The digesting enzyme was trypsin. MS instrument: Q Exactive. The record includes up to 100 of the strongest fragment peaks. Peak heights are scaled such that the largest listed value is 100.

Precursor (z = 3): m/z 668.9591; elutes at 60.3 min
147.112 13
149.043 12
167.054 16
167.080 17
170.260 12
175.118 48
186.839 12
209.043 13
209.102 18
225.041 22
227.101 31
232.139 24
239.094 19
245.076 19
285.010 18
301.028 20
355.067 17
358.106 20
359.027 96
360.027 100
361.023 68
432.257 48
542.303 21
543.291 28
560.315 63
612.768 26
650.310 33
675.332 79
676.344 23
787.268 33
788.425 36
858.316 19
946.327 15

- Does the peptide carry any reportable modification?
  Yes. Modification list: cyclisation to pyroglutamate on the N-terminus.

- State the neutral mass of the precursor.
  The expression (m/z − 1.00728) × 3 evaluates to 2003.855 Da.

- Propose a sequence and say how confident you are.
  [Gln->pyro-Glu]-QMDEYHASQGSLDQSLGR, probability 99%

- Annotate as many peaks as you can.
  y6 (675.332) | y5 (560.315) | y1 (175.118) | y4 (432.257) | y7 (788.425) | b6 (787.268) | y5-NH3 (543.291) | y2 (232.139) | y5-H2O (542.303) | b3 (358.106) | b7 (858.316) | DE internal (245.076) | HA internal (209.102)

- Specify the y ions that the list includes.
  y1, y2, y4, y5, y6 and y7.

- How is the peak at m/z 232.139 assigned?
  m/z 232.139, ion y2, the last 2 residues (GR), charge 1+.

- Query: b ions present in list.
  b3, b6 and b7.